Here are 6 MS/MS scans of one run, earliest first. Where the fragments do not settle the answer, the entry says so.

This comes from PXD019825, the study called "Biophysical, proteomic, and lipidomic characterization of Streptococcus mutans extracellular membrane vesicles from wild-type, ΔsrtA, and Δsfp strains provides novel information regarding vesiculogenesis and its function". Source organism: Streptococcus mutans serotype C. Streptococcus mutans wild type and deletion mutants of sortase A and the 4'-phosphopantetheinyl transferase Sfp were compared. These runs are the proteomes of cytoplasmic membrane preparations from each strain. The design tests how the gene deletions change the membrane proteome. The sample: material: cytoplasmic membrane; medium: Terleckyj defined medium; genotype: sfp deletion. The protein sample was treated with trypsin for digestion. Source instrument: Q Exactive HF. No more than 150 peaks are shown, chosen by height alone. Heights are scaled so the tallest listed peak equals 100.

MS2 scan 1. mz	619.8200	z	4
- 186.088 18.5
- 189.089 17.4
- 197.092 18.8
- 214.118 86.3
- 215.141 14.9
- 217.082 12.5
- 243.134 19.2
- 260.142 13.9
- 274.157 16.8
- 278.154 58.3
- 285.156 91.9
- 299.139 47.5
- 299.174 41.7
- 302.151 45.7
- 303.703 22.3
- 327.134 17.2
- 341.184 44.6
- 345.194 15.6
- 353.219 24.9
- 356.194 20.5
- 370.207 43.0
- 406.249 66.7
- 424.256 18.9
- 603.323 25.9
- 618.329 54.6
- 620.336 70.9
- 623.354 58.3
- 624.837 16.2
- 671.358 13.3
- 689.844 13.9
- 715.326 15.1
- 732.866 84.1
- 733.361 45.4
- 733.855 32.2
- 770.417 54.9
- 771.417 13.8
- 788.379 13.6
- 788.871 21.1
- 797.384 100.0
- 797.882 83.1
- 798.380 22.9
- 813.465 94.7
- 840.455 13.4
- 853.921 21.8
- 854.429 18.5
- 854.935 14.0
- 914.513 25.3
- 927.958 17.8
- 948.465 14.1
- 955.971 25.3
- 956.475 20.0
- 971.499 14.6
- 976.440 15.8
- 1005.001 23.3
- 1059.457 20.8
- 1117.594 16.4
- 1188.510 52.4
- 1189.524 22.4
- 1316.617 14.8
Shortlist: not identified
Precursor neutral mass: 2475.251 Da

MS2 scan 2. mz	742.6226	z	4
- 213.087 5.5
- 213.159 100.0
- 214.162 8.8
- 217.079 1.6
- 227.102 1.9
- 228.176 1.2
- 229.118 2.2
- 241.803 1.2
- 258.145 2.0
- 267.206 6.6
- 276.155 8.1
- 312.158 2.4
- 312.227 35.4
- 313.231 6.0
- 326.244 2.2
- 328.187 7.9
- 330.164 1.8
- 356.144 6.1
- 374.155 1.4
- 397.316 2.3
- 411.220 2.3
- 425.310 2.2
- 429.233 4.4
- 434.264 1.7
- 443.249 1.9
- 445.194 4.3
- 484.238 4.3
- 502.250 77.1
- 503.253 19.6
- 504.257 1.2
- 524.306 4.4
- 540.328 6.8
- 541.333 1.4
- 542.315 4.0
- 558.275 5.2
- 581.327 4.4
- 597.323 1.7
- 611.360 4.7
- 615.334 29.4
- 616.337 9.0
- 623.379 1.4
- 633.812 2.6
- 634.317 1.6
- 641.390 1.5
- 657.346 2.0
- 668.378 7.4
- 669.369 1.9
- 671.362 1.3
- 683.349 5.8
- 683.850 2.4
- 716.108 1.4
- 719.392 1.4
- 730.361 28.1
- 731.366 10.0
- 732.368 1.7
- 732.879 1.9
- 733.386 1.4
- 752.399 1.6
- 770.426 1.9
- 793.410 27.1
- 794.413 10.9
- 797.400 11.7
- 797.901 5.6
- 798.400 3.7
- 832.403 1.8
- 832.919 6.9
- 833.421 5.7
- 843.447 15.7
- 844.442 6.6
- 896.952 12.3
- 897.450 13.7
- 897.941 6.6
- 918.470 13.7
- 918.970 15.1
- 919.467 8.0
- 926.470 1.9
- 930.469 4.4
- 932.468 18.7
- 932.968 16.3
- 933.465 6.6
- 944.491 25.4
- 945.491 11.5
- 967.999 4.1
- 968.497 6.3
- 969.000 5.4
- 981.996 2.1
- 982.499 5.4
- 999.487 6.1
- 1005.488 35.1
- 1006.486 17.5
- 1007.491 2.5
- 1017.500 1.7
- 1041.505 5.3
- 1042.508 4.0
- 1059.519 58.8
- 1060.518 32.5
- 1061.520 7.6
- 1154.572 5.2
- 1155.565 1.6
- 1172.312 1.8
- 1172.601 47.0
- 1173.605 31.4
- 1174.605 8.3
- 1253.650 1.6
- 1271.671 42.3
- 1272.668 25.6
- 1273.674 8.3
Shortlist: unidentified
Precursor neutral mass: 2966.461 Da

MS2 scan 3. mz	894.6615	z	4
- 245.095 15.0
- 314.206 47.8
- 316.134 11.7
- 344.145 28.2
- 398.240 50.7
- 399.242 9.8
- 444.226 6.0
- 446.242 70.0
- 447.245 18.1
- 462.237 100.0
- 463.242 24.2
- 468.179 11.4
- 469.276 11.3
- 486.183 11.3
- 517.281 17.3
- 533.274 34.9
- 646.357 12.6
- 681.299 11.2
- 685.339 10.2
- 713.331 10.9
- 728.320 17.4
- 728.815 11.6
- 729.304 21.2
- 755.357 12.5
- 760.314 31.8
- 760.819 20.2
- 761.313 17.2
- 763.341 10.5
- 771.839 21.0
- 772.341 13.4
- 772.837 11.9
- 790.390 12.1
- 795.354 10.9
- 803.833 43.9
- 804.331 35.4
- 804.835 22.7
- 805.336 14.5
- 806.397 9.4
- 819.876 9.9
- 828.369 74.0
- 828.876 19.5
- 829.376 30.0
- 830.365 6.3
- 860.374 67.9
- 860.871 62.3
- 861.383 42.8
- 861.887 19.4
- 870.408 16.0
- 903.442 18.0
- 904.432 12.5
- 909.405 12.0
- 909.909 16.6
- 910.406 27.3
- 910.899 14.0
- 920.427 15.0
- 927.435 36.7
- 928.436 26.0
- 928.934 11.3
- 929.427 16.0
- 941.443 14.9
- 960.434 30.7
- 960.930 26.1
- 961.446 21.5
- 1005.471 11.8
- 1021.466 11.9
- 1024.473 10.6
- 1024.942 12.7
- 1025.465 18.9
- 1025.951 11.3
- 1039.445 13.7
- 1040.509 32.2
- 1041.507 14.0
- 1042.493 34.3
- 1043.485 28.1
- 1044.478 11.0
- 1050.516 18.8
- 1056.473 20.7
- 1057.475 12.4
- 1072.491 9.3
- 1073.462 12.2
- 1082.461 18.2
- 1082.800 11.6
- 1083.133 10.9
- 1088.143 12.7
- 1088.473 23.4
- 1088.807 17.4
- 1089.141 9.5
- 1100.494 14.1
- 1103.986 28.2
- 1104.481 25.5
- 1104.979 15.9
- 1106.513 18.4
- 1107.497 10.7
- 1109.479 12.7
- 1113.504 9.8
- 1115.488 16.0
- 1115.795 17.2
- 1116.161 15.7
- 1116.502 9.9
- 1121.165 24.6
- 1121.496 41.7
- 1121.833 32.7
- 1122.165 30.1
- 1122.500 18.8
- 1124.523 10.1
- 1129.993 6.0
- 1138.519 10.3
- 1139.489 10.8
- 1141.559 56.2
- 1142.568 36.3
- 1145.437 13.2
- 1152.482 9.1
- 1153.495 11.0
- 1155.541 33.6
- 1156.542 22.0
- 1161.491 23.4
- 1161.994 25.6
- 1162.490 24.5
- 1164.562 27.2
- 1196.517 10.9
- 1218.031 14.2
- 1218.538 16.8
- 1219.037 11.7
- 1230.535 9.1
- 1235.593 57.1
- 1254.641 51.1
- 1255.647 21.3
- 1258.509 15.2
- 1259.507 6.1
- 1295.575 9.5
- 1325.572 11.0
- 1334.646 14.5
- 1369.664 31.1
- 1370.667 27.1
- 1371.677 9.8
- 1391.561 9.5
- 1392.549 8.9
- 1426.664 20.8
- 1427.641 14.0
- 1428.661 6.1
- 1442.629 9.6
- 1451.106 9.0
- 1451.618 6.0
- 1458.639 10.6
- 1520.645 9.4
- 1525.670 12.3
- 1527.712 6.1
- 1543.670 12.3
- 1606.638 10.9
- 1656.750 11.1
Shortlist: unknown
Precursor neutral mass: 3574.617 Da

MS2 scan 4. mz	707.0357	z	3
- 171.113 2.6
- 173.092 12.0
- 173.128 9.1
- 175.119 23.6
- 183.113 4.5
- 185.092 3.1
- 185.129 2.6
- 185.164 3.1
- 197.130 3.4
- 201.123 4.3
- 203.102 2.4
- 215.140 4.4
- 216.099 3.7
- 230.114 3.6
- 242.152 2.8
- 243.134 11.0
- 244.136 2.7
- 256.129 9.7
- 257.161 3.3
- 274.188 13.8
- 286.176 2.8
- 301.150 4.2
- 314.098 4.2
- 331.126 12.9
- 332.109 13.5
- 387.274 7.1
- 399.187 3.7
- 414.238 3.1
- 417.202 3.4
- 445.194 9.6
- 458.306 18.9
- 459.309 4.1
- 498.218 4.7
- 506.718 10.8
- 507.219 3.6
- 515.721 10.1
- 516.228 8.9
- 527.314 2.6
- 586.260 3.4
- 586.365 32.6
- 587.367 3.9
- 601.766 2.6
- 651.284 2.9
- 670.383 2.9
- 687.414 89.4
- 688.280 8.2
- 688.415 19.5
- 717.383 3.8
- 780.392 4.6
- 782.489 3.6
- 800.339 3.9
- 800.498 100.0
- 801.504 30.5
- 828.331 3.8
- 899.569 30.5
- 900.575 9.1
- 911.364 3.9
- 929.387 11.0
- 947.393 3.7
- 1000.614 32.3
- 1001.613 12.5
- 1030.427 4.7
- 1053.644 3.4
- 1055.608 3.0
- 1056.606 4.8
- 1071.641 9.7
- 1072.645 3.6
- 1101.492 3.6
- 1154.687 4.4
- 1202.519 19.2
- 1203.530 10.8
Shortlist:
  TN[Deamidated]DIAGDGTTTATVLTQAIVR (prob. 85%)
  another sequence or form (prob. 15%)
Protein match: Chaperonin GroEL (groEL, Q8CWW6); Residues: 80-100; Taxon: Streptococcus mutans; Precursor neutral mass: 2118.085 Da; Residues the ladder does not order: T1-D3, G6-D7, G8-T10
Annotation:
int. TA: 173.092
int. TV-CO: 173.128
y1: 175.119
int. TV-H2O: 183.113
int. TT-H2O: 185.092
int. IA: 185.129
int. LT-H2O: 197.130
int. TV: 201.123
int. TT: 203.102
int. LT: 215.140
int. TQ: 230.114
int. IAG: 242.152
y2-NH3: 257.161
y2: 274.188
int. TQA: 301.150
b3-H2O: 314.098
int. GDGT: 331.126
b3: 332.109
y3: 387.274
int. LTQA: 414.238
b4: 445.194
y4: 458.306
y4 13C: 459.309
b5-H2O: 498.218
b5: 516.228
y5: 586.365
y5 13C: 587.367
y6-NH3: 670.383
y6: 687.414
b7: 688.280
y6 13C: 688.415
y7-H2O: 782.489
y7: 800.498
y7 13C: 801.504
b9-H2O: 828.331
y8: 899.569
y8 13C: 900.575
b10-H2O: 929.387
b10: 947.393
y9: 1000.614
y9 13C: 1001.613
b11-H2O: 1030.427
y10-H2O: 1053.644
y10: 1071.641
y10 13C: 1072.645
y11-H2O: 1154.687
b13-H2O: 1202.519
b13-H2O 13C: 1203.530

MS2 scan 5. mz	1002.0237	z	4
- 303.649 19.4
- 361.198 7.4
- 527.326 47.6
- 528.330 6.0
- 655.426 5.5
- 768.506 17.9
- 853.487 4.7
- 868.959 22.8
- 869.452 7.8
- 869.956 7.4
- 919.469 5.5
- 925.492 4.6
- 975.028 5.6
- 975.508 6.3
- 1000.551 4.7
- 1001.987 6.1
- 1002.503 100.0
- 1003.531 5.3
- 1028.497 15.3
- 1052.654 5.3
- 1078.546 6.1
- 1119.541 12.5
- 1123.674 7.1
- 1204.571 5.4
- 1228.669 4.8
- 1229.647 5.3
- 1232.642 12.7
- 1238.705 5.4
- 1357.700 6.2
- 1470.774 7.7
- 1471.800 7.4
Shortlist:
  QRQDVILFIDEIHEIVGAGSAGDGNMDAGNILKPALAR at M+1 (prob. 85%)
  another sequence or form (prob. 15%)
Protein match: ATP-dependent Clp protease ATP-binding subunit (IGS65_005135, A0AAX1JZI0); Residues: 221-258; Taxon: Streptococcus mutans; Precursor neutral mass: 4004.066 Da (M+1 peak); Residues the ladder does not order: Q1-L7, F8-D10, H13-E14, G17-D23, G24-M26, G29-I31, P34-R38
Annotation:
y5: 527.326
y5 13C: 528.330
y6: 655.426
y7: 768.506
b7: 853.487
b14²⁺: 868.959
b15²⁺: 925.492
b16²⁺: 975.028
y22²⁺: 1028.497
y10: 1052.654
y11: 1123.674
b10: 1228.669
b23²⁺: 1232.642
y12: 1238.705
b11: 1357.700
b12: 1470.774

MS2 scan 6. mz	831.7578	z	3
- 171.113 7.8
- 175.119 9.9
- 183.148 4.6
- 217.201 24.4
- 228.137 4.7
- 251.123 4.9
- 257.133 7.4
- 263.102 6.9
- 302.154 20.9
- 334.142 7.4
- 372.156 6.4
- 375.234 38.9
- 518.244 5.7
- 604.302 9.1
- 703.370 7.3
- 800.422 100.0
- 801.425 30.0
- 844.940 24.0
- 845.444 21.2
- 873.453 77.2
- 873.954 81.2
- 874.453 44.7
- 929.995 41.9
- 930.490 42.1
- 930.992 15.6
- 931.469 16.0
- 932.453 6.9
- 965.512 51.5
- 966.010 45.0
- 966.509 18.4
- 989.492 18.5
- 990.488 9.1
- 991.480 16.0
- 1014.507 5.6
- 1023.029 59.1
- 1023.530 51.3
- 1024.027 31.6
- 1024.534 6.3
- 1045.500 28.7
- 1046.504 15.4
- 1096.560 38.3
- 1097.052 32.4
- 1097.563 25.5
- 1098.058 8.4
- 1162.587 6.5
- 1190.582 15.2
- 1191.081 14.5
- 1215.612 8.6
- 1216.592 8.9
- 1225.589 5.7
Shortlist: unknown
Precursor neutral mass: 2492.252 Da